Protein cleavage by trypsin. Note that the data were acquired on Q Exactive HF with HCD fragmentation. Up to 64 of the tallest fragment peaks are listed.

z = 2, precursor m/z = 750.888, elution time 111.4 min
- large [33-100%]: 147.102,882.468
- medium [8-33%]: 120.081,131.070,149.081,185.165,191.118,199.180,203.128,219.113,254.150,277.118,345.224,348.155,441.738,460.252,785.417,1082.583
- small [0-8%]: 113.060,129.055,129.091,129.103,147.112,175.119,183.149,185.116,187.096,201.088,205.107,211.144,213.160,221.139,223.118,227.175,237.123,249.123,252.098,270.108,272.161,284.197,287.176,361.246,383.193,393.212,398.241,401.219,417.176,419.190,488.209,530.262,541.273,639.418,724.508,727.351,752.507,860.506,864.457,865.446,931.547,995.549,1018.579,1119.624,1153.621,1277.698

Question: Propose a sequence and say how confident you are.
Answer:
#1 AFEASLPPIDDVAR	99%

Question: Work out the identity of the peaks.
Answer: immonium F at 120.081, y1 at 175.119, int(LP-CO) at 183.149, a2 at 191.118, int(EA) at 201.088, int(LP) at 211.144, b2 at 219.113, int(FE-CO) at 249.123, int(ASL-H2O) at 254.150, int(ASL) at 272.161, int(FE) at 277.118, y3 at 345.224, b3 at 348.155, y7^2 at 393.212, b4 at 419.190, y8^2 at 441.738, y4 at 460.252, b5-H2O at 488.209, y7 at 785.417, y8-H2O at 864.457, y8-NH3 at 865.446, y8 at 882.468, y9 at 995.549, y10 at 1082.583, y11 at 1153.621

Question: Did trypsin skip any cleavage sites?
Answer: Missed sites: 0.